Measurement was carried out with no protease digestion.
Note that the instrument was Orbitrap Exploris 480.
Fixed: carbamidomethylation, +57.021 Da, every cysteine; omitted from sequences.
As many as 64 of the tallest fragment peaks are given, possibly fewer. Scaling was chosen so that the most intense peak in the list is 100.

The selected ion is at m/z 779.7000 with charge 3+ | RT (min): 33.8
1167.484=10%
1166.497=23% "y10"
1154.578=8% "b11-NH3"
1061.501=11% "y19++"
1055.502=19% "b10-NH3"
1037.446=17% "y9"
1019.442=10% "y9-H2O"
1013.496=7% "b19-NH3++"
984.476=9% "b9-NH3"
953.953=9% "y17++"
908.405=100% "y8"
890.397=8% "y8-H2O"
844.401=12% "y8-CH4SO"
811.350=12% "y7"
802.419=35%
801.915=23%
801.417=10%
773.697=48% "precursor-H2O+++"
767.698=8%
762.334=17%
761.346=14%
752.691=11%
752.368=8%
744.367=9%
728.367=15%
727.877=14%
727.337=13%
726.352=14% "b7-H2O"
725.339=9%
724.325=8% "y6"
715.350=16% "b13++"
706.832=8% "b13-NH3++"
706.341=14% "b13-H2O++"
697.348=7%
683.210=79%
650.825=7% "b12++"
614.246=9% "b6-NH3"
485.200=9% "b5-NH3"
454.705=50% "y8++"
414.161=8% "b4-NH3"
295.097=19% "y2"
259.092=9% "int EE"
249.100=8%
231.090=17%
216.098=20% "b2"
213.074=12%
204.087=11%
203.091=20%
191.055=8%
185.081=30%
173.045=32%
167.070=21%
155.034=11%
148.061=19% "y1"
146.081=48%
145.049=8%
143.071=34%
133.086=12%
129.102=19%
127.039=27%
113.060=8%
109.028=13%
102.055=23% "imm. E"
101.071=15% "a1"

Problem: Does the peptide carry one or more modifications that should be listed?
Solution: Yes. Present: oxidation on M20.

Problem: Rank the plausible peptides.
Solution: {"QSSQAELKEAVEEPSSKDVM[Oxidation]E": "99%"}

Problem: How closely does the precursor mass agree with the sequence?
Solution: Against the calculated m/z of 779.6969, the error is +3.9 ppm.

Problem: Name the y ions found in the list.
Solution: y1, y2, y6, y7, y8, y9, y10, y17 and y19.